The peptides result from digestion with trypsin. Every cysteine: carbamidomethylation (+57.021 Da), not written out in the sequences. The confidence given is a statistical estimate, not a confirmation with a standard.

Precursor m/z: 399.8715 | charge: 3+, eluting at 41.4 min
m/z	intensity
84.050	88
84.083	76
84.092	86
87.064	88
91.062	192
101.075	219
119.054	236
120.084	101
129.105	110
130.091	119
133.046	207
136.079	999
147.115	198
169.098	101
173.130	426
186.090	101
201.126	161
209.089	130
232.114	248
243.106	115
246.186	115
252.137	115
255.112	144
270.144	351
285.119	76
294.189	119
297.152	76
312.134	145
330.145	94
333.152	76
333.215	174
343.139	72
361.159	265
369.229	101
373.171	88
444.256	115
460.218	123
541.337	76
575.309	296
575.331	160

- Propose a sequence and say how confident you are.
  - TVCVYGGQSVK (confidence 99%)

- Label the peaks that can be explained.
  84.083 -> Imm-K-NH3; 129.105 -> y1-H2O; 136.079 -> Imm-Y; 147.115 -> y1; 173.130 -> a2; 201.126 -> b2; 246.186 -> y2; 330.145 -> internal-GGQS; 333.152 -> a3; 333.215 -> y3; 343.139 -> b3-H2O; 361.159 -> b3; 444.256 -> y4-NH3; 460.218 -> b4; 575.309 -> y6

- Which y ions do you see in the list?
  y1, y2, y3 and y6.